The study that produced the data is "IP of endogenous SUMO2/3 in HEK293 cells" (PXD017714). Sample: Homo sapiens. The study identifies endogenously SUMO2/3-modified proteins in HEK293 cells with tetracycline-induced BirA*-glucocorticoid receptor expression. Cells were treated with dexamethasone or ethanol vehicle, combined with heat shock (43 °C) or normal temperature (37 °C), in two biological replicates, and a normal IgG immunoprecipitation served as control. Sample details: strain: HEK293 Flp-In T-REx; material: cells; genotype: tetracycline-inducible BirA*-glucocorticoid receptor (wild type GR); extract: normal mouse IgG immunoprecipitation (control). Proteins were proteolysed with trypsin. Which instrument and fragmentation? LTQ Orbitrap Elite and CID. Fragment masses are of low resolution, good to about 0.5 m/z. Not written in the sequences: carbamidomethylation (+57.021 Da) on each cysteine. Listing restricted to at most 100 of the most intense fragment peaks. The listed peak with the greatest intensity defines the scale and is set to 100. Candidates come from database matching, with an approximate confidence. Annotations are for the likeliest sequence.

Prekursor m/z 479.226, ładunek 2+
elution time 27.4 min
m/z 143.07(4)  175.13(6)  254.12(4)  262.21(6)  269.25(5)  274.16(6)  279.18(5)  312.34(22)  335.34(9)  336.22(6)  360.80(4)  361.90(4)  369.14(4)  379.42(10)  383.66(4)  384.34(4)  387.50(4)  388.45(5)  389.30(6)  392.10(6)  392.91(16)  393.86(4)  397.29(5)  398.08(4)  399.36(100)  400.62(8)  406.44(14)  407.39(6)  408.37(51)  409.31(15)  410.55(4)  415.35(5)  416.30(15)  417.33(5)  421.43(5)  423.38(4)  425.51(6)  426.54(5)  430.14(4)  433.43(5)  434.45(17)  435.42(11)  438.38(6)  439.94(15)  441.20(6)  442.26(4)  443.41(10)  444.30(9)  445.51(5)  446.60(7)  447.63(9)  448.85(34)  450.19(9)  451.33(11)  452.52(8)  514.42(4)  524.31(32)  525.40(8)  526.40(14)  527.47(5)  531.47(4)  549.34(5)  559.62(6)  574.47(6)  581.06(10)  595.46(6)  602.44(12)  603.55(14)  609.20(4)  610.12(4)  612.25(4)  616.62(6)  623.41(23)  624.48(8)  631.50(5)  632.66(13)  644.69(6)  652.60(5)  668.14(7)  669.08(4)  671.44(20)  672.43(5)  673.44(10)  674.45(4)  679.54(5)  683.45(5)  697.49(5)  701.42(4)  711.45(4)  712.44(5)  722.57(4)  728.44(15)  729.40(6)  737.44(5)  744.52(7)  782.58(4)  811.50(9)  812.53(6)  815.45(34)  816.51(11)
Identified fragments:
175.13: y1+
262.21: y2+
409.31: y3+
524.31: y4+
671.44: y5+
728.44: y6+
815.45: y7+
408.37: y7++
143.07: b2+
549.34: b6+
399.36: y7-H2O++
269.25: b4-H2O+
416.30: b5-H2O+
417.33: b5-H2O+ 13C
525.40: y4+ 13C
672.43: y5+ 13C
729.40: y6+ 13C
816.51: y7+ 13C
Candidate peptides: {"AASGFDFSR": "confident"}
Modified residues: none; Chemical formula: C42H60N12O14